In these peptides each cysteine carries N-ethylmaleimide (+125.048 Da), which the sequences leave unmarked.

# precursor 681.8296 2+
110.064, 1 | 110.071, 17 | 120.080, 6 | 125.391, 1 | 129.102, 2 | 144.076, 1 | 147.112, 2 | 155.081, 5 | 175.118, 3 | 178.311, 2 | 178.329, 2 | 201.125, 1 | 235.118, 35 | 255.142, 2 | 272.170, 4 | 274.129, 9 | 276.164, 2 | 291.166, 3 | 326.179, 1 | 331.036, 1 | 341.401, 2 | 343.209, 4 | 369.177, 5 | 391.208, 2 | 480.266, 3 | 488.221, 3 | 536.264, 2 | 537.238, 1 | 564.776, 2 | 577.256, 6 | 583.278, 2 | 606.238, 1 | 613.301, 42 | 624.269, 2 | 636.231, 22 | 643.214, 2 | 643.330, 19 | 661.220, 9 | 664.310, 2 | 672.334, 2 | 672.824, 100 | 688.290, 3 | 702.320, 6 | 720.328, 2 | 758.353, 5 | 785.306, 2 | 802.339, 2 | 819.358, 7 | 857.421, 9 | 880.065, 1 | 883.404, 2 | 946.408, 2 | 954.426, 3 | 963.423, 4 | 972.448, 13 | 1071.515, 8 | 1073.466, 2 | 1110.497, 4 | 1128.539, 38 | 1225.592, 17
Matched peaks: {"precursor-H2O 2+": 672.824, "y11 2+": 613.301, "y10": 1128.539, "b2": 235.118, "y5": 643.330, "immonium H": 110.071, "y11": 1225.592, "y8": 972.448, "y7": 857.421, "b3-H2O": 274.129, "y9": 1071.515, "b7-H2O": 702.320, "y6": 758.353, "internal PGVD": 369.177, "internal PG": 155.081, "y3": 343.209, "y2": 272.170, "y4": 480.266, "y1": 175.118, "y8-H2O": 954.426, "b5-H2O": 488.221, "y10 2+": 564.776, "y2-NH3": 255.142, "b10-H2O": 1073.466, "b4": 391.208, "b7": 720.328, "b8": 883.404, "y9 2+": 536.264, "y3-NH3": 326.179, "b10-H2O 2+": 537.238}
Peptide candidates:
  HPGVDVDYHAPR - 0.99
Modifications: none | Elemental formula: C60H87N19O18 | Monoisotopic mass: 1361.6476 Da | Intensity explained: 79% | Backbone bonds with an ion: 11 of 11 | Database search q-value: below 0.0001 | Precursor neutral mass: 1361.645 Da | Peptide ends: one end was not made by the enzyme | Order taken from the database: none

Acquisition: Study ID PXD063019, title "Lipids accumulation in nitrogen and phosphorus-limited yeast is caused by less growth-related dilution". Species listed for the study: Yarrowia lipolytica and Rhodotorula toruloides. Experimental condition: strain: IFO0880; material: cells; method: label-free data-dependent acquisition, Orbitrap Fusion Lumos. Protease: trypsin. MS/MS fragmentation: HCD.